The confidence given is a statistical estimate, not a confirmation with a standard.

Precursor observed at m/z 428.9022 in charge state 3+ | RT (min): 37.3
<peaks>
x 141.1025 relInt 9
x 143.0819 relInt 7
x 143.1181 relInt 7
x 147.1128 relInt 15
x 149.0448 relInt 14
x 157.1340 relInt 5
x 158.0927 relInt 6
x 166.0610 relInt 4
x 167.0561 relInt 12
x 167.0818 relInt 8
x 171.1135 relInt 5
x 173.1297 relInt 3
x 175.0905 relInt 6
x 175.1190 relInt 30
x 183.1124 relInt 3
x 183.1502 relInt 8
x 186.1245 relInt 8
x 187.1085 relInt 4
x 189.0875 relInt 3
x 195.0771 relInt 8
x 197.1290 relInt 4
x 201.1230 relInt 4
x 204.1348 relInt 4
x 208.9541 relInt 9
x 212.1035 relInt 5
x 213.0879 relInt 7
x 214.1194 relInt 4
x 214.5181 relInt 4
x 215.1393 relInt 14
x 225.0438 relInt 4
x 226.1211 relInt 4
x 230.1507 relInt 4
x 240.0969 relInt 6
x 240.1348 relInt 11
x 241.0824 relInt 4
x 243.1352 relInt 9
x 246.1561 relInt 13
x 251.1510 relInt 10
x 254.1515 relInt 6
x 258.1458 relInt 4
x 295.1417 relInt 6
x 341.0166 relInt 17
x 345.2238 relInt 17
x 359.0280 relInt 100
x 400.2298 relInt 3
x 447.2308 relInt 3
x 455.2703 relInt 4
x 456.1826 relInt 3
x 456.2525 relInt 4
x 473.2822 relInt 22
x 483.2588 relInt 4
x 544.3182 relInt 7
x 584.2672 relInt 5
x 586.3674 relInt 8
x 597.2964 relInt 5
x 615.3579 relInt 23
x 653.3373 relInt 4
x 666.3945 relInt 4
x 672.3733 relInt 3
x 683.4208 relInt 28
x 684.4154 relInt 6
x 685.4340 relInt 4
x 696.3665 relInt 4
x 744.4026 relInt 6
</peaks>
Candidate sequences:
1. QESEKPLQVAR - 0.99
PTMs: none
Calculated monoisotopic mass: 1283.6834 Da
Share of listed intensity explained: 26%
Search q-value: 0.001
Taxon: Rattus norvegicus
Neutral mass: 1283.685 Da
Residues whose order the peaks leave open: Q1-K5
Ion assignments: y1-NH3 = 158.09, y1 = 175.12, b2-H2O = 240.10, b2-NH3 = 241.08, y2 = 246.16, y3 = 345.22, y4-H2O = 455.27, y4-NH3 = 456.25, y4 = 473.28, b5-H2O = 584.27, y5 = 586.37, y6-NH3 = 666.39, y6 = 683.42

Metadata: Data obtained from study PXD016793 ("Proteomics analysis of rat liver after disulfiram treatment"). Sample organism: Rattus norvegicus. Liver homogenized in sodium deoxycholate buffer, reduced/alkylated (TCEP, chloroacetamide), trypsin digested, SDB-RPS StageTip cleanup; nanoLC C18 120 min gradient, Q Exactive HF-X DDA top20 HCD positive mode; MaxQuant LFQ. The sample: strain: Sprague-Dawley; material: liver; treatment: none (standard diet alone); dose: 0 mg/kg body weight; medium: standard diet; time: 12 weeks. Peptides were generated by digestion with trypsin. Which fragmentation method? HCD.